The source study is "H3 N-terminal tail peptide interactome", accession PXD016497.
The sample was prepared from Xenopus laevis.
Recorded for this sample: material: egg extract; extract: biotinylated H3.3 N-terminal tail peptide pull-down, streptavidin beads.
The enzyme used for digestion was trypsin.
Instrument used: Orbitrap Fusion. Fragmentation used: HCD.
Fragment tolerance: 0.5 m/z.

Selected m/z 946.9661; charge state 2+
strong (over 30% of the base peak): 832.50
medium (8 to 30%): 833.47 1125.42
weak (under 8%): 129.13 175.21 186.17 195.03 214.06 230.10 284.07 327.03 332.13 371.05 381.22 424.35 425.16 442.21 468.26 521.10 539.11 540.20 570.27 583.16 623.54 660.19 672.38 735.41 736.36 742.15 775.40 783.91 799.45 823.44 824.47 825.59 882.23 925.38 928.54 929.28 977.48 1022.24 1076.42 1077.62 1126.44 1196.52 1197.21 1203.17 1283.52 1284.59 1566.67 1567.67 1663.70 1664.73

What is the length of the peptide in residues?
Number of residues: 17.

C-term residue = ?
R = arginine.

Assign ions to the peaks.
{"y15++": 832.50, "y10": 1125.42, "y10 isotope": 1126.44, "y12": 1283.52, "b2": 230.10, "y14++": 783.91, "y15-H2O++": 823.44, "y4": 442.21, "y11": 1196.52, "y14": 1566.67, "y12 isotope": 1284.59, "y5": 570.27}

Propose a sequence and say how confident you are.
TQPPWSAPNTNEQPGLR
Est. probability: 99%